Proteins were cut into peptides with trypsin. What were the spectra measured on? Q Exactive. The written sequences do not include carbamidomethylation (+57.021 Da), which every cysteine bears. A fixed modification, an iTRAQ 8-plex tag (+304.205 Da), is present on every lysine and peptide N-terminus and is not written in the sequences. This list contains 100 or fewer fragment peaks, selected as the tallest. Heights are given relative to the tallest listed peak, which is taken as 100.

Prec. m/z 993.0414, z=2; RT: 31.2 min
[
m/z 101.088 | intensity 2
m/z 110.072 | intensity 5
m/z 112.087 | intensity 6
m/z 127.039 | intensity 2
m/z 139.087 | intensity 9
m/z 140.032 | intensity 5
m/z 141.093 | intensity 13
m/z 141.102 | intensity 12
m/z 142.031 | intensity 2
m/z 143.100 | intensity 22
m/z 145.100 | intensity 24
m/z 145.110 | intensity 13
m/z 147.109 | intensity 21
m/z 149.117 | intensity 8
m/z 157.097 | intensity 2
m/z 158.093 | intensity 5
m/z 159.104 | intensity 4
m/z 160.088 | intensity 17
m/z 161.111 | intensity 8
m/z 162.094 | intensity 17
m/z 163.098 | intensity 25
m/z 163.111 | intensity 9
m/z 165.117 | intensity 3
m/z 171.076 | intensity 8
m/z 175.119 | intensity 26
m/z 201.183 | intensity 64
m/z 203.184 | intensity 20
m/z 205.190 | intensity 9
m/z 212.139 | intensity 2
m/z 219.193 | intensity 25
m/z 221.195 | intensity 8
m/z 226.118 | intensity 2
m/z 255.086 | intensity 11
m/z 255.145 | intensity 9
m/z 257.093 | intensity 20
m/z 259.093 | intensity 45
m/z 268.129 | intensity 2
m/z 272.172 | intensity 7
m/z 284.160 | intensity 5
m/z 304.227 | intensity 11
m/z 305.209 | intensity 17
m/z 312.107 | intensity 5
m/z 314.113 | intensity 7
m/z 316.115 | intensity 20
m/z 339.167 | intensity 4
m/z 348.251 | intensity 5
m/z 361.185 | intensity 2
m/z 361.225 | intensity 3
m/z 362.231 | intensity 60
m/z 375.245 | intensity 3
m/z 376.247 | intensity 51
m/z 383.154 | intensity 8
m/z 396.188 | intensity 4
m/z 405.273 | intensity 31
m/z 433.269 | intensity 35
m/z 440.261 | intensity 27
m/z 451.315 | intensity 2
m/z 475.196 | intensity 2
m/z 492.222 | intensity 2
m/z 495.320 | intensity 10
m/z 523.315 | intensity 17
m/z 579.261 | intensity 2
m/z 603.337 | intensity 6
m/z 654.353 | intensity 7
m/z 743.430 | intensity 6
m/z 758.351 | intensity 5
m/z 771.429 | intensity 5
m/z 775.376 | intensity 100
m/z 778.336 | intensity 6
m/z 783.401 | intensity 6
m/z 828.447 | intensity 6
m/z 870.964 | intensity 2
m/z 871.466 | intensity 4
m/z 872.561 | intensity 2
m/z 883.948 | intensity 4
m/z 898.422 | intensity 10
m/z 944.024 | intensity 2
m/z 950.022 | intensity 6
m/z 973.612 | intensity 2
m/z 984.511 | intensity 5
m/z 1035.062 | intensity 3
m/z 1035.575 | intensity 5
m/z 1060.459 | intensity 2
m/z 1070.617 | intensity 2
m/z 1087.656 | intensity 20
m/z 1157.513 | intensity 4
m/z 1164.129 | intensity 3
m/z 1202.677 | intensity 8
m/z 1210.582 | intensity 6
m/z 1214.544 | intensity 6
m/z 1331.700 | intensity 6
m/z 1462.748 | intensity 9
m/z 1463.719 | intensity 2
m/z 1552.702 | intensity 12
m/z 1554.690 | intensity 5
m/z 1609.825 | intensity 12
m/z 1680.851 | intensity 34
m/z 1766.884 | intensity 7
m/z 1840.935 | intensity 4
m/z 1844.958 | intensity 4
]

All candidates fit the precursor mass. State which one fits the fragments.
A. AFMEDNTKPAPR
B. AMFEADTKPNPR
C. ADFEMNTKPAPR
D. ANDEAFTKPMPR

(A)
b and y ions with a match: 15 for A, 8 for B, 9 for C and 4 for D.

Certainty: very strong, 99%
Fragment assignments: 112.087: imm(R-NH3); 158.093: y1-NH3; 175.119: y1; 255.145: y2-NH3; 272.172: y2; 348.251: a1; 376.247: b1; 440.261: y4; 495.320: a2; 523.315: b2; 654.353: b3; 783.401: b4; 872.561: y5; 898.422: b5; 973.612: y6; 984.511: p-NH3²⁺; 1070.617: y7-NH3; 1087.656: y7; 1202.677: y8; 1331.700: y9; 1462.748: y10; 1609.825: y11